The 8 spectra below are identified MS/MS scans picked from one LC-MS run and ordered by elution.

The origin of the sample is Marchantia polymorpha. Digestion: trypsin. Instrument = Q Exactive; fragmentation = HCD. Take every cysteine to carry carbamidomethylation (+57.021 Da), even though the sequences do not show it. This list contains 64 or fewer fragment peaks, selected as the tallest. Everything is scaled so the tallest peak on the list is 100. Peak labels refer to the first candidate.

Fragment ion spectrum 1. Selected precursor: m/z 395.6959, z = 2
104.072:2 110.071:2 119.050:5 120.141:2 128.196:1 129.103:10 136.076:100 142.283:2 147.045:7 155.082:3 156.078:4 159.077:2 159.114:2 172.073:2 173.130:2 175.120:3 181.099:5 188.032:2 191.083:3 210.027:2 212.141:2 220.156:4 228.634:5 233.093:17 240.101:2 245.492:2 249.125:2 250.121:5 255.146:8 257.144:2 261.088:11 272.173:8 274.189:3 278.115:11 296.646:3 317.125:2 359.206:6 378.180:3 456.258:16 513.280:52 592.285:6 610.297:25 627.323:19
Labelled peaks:
mz,ion
175.12,y(1)
272.17,y(2)
359.21,y(3)
456.26,y(4)
228.63,y(4)^2+
513.28,y(5)
257.14,y(5)^2+
627.32,y(6)
278.12,b(2)
255.15,y(2)-17
610.30,y(6)-17
261.09,b(2)-17
317.13,b(3)-18
250.12,a(2)
155.08,int(GP)
172.07,int(NG)
136.08,immonium Y
Candidate sequences: {"YNGPSPR": "99%"}
Mods: none; Backbone bonds with an ion: 6 of 6; Observed mass: 789.377 Da

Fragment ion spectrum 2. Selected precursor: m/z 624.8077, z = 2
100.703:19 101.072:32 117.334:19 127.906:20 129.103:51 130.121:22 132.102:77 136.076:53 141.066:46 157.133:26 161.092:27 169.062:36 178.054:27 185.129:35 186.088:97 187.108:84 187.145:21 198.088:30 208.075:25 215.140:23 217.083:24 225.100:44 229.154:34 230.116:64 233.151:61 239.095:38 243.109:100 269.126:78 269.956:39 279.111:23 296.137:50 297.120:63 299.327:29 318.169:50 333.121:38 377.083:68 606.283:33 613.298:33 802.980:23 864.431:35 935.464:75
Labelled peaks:
mz,ion
132.10,y(1)
233.15,y(2)
864.43,y(8)
935.46,y(9)
186.09,b(2)
243.11,b(3)
215.14,y(2)-18
169.06,b(2)-17
225.10,b(3)-18
296.14,b(4)-18
297.12,b(4)-17
230.12,int(AAS)
Candidate sequences: {"ANGAASKVDSDTL": "99%"}
Mods: none; Backbone bonds with an ion: 6 of 12; Observed mass: 1247.601 Da

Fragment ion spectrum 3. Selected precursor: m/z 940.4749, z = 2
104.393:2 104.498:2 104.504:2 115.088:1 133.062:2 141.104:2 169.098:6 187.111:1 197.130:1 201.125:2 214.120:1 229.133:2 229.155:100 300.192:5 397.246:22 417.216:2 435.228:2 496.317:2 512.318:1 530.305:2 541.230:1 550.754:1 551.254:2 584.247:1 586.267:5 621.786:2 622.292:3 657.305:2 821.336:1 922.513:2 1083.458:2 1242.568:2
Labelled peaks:
mz,ion
229.16,y(2)
300.19,y(3)
397.25,y(4)
496.32,y(5)
1242.57,b(14)
1083.46,b(12)-17
141.10,int(PA-28)
169.10,int(PA)
197.13,int(VP)
214.12,int(AAA)
Candidate sequences: {"LNGEGATAEGEAAAAAVPAPL": "90%"}
Mods: none; Backbone bonds with an ion: 5 of 20; Observed mass: 1878.935 Da

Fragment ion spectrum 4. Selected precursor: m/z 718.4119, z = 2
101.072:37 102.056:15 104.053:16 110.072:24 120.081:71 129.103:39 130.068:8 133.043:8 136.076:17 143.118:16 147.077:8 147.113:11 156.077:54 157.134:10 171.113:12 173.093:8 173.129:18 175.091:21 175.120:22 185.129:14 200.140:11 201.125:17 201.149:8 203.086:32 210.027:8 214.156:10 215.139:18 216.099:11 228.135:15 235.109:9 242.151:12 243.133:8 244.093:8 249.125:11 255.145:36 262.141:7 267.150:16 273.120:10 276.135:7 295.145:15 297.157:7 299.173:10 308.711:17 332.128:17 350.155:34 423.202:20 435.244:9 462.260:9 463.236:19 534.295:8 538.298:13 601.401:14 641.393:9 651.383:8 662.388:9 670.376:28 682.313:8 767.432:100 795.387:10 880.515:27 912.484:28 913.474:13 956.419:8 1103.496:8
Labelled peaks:
mz,ion
670.38,y(6)
767.43,y(7)
880.52,y(8)
171.11,b(2)
228.14,b(3)
297.16,b(4)-18
538.30,b(6)-18
651.38,b(7)-18
143.12,a(2)
200.14,a(3)
273.12,int(GSQ)
534.30,int(PPPIE)
662.39,int(PPPIEK)
101.07,immonium Q
102.06,immonium E
Candidate sequences: {"GLGSQILPPPIEKS": "85%"}
Mods: none; Backbone bonds with an ion: 5 of 13; Observed mass: 1434.809 Da

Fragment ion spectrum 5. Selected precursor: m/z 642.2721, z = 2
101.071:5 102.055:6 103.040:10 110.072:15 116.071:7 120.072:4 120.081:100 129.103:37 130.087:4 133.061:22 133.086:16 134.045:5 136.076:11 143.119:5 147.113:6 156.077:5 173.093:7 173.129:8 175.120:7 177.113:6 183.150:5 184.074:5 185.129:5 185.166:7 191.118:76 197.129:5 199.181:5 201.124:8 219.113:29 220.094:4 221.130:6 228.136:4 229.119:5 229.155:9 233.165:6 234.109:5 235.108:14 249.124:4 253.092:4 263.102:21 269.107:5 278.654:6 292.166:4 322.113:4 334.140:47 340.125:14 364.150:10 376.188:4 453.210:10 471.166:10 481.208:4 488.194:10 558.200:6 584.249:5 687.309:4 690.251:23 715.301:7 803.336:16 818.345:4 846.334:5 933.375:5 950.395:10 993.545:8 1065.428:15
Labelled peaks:
mz,ion
133.06,y(1)
220.09,y(2)
488.19,y(4)
690.25,y(6)
803.34,y(7)
1065.43,y(9)
219.11,b(2)
334.14,b(3)
481.21,b(4)
471.17,y(4)-17
933.38,y(8)-17
191.12,a(2)
453.21,a(4)
173.13,int(IS-28)
201.12,int(IS)
235.11,int(FD-28)
253.09,int(DH)
263.10,int(FD)
269.11,int(HM)
322.11,int(SDH-18)
340.13,int(SDH)
376.19,int(DFI)
110.07,immonium H
120.08,immonium F
Candidate sequences: {"AFDFISDHMSN": "99%"}
Mods: none; Backbone bonds with an ion: 7 of 10; Observed mass: 1282.530 Da

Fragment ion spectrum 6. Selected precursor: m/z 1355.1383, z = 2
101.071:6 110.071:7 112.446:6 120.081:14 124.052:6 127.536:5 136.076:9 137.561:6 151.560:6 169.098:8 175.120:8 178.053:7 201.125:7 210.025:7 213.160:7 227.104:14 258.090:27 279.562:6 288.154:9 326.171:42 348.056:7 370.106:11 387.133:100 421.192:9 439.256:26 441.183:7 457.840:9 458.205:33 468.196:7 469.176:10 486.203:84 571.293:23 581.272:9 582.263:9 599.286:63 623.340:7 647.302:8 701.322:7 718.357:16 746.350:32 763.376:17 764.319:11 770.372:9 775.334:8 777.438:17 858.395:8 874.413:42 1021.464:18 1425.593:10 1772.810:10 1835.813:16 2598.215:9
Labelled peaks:
mz,ion
764.32,y(6)
1021.46,y(9)
1425.59,y(13)
258.09,b(2)
387.13,b(3)
486.20,b(4)
599.29,b(5)
746.35,b(6)
874.41,b(7)
468.20,b(4)-18
581.27,b(5)-18
458.21,a(4)
571.29,a(5)
718.36,a(6)
201.13,int(SL)
213.16,int(VL)
227.10,int(PE)
326.17,int(PEV)
439.26,int(PEVL)
101.07,immonium Q
110.07,immonium H
120.08,immonium F
136.08,immonium Y
Candidate sequences: {"CPEVLFQPSLIGM[Oxidation]EASGIHETTYN": "90%"}
Mods: oxidation on M13; Backbone bonds with an ion: 9 of 23; Observed mass: 2708.262 Da

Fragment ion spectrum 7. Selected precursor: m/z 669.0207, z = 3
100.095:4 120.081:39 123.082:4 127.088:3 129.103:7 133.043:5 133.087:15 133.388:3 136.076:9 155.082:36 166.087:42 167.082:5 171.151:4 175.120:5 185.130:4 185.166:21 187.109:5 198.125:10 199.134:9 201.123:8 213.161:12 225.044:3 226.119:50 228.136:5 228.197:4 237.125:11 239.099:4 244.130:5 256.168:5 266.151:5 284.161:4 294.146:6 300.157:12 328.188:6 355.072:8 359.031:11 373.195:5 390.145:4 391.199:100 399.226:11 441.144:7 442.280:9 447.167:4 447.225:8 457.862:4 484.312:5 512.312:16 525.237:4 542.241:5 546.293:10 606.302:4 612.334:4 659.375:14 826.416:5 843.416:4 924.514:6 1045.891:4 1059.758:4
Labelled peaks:
mz,ion
166.09,y(1)
237.13,y(2)
294.15,y(3)
391.20,y(4)
213.16,b(2)
328.19,b(3)
399.23,b(4)
512.31,b(5)
659.38,b(6)
924.51,b(9)-18
185.17,a(2)
484.31,a(5)
127.09,int(PG-28)
155.08,int(PG)
185.13,int(AL)
187.11,int(SV)
226.12,int(PGA)
228.14,int(LGG)
266.15,int(PSV-18)
284.16,int(PSV)
300.16,int(LDA)
390.15,int(GTCA)
447.23,int(DALF)
120.08,immonium F
133.04,immonium C(cam)
Candidate sequences: {"VLDALFPSVLGGTCAIPGAF": "90%"}
Mods: only the fixed ones; Backbone bonds with an ion: 9 of 19; Observed mass: 2004.040 Da

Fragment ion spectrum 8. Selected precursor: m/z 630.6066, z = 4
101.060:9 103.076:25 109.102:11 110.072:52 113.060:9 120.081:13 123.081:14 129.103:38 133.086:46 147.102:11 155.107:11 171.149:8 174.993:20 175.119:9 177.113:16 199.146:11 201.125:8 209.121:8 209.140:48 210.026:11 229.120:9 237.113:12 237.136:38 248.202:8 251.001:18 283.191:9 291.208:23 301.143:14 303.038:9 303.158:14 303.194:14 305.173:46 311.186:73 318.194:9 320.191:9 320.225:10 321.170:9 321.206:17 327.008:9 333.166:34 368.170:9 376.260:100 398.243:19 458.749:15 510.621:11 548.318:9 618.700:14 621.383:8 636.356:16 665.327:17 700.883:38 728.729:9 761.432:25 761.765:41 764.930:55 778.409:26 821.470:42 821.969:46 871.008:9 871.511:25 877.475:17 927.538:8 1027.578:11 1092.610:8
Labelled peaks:
mz,ion
175.12,y(1)
458.75,y(7)^2+
636.36,y(10)^2+
700.88,y(11)^2+
764.93,y(12)^2+
821.47,y(13)^2+
871.01,y(14)^2+
927.54,y(15)^2+
618.70,y(15)^3+
1027.58,y(17)^2+
761.43,y(19)^3+
237.14,b(2)
665.33,b(6)
333.17,b(6)^2+
778.41,b(7)
877.48,b(8)
318.19,b(3)-18
209.14,a(2)
110.07,immonium H
761.77,y(19)^3+ 13C
821.97,y(13)^2+ 13C
871.51,y(14)^2+ 13C
Candidate sequences: {"HVVEAELVLKELLESLREQQR as its M+1 isotope": "99%"}
Mods: none; Backbone bonds with an ion: 10 of 20; Observed mass: 2518.397 Da (M+1 peak)